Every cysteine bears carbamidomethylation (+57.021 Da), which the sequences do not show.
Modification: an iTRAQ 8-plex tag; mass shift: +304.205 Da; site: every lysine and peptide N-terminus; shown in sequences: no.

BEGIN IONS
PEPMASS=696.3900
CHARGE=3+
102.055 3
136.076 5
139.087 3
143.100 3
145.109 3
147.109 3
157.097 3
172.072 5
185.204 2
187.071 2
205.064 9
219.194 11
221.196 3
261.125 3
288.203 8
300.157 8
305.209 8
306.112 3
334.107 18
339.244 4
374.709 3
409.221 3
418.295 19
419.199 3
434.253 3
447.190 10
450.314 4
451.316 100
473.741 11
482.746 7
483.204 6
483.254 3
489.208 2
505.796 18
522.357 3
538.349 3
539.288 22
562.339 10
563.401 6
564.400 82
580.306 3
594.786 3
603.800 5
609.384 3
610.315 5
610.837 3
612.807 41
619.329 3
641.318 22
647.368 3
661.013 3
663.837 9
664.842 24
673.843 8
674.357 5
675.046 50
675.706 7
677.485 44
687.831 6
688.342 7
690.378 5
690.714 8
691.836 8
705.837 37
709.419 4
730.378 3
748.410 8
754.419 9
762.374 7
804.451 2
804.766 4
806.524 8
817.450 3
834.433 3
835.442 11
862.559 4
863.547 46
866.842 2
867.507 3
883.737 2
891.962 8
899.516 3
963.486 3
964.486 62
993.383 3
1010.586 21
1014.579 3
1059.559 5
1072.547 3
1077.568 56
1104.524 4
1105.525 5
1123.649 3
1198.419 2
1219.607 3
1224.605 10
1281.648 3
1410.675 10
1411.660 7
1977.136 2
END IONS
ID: IGGDTSQ(deam)IM(ox)GELLK [0.99]
Mods: deamidation on Q7 and oxidation on M9; Elemental formula: C76[13C]14H155N21[15N]2O30S; Matched intensity: 55%; Cleavages seen: 11 of 13; Protein match: V-type proton ATPase subunit (PHATR_21030, B5Y3H8); Taxon: Phaeodactylum tricornutum
Peak assignments: {"102.055": "E immonium", "187.071": "int GE", "205.064": "int M(ox)G", "261.125": "int IM(ox)", "300.157": "int GEL", "305.209": "intact tag", "334.107": "int M(ox)GE", "339.244": "y3++", "418.295": "b1", "447.190": "int Q(deam)IM(ox)G", "451.316": "y1", "505.796": "y6++", "562.339": "y7++", "564.400": "y2", "647.368": "b4", "677.485": "y3", "690.378": "precursor-H2O+++", "690.714": "precursor-NH3+++", "748.410": "b5", "806.524": "y4", "835.442": "b6", "863.547": "y5", "964.486": "b7", "1010.586": "y6", "1059.559": "b8-H2O", "1077.568": "b8", "1224.605": "b9", "1410.675": "b11"}

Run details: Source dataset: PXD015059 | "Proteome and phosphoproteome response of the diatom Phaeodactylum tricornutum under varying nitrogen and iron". Biological source: Phaeodactylum tricornutum. Digestion: trypsin. The instrument was LTQ Orbitrap Velos.